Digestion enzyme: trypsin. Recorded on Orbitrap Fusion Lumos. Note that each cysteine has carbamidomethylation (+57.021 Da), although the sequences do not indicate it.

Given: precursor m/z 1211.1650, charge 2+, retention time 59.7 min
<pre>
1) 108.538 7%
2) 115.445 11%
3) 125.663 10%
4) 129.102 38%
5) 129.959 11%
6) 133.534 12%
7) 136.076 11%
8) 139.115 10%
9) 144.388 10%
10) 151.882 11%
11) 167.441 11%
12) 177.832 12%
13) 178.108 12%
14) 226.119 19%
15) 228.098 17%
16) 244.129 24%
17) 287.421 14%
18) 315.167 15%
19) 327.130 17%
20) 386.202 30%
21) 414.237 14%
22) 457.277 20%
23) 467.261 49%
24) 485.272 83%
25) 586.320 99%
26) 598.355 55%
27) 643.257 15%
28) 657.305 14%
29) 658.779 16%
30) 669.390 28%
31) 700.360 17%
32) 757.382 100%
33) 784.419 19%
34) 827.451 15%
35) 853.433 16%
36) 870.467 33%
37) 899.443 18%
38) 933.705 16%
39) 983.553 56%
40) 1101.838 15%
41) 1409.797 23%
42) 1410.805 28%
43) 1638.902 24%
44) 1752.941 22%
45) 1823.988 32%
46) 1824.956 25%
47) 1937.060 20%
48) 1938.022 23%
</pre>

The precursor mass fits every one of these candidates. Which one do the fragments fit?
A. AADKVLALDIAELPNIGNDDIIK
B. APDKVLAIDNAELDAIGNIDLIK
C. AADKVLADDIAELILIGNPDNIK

It's C: AADKVLADDIAELILIGNPDNIK.

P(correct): 0.99
Marked peaks:
- y(1)-H2O, 129.102
- internal DK, 244.129
- internal ADK, 315.167
- internal NPD, 327.130
- b(4), 386.202
- internal ADKV, 414.237
- a(5), 457.277
- b(5)-H2O, 467.261
- b(5), 485.272
- y(5), 586.320
- b(6), 598.355
- b(7), 669.390
- y(6), 700.360
- y(7), 757.382
- b(8), 784.419
- y(8)-NH3, 853.433
- y(8), 870.467
- b(9), 899.443
- y(9), 983.553
- y(13), 1409.797
- y(13) M+1, 1410.805
- y(16), 1752.941
- y(17), 1823.988
- y(18), 1937.060